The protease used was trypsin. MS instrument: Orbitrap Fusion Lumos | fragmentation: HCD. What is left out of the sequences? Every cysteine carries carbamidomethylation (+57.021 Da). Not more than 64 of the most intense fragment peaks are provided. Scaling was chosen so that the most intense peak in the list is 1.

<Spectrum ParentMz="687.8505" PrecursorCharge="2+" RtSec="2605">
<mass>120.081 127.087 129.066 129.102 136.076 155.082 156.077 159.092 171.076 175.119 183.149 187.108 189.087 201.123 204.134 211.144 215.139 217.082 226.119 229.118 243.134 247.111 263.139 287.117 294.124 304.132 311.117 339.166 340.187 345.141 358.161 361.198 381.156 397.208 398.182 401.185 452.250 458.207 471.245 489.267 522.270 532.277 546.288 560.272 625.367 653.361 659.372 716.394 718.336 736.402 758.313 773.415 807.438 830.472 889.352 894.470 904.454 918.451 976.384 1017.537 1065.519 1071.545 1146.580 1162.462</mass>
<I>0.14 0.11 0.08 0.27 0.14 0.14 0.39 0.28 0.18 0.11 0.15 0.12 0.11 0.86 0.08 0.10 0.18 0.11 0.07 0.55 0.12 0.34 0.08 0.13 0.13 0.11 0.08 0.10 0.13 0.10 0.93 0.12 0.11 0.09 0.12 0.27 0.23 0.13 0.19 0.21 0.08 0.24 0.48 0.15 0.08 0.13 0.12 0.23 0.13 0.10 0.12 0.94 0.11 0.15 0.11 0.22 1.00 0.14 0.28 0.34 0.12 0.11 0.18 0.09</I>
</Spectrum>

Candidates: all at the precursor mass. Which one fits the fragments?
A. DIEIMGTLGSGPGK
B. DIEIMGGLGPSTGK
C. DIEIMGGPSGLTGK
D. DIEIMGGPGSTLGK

Final answer: B, DIEIMGGLGPSTGK.

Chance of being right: 99%
Assignments: 204.134 = y(2) | 489.267 = y(5) | 546.288 = y(6) | 659.372 = y(7) | 716.394 = y(8) | 773.415 = y(9) | 904.454 = y(10) | 1017.537 = y(11) | 1146.580 = y(12) | 229.118 = b(2) | 358.161 = b(3) | 471.245 = b(4) | 129.102 = y(1)-H2O | 187.108 = y(2)-NH3 | 201.123 = a(2) | 127.087 = int GP-CO | 155.082 = int GP | 171.076 = int ST-H2O | 189.087 = int ST | 215.139 = int IE-CO | 243.134 = int IE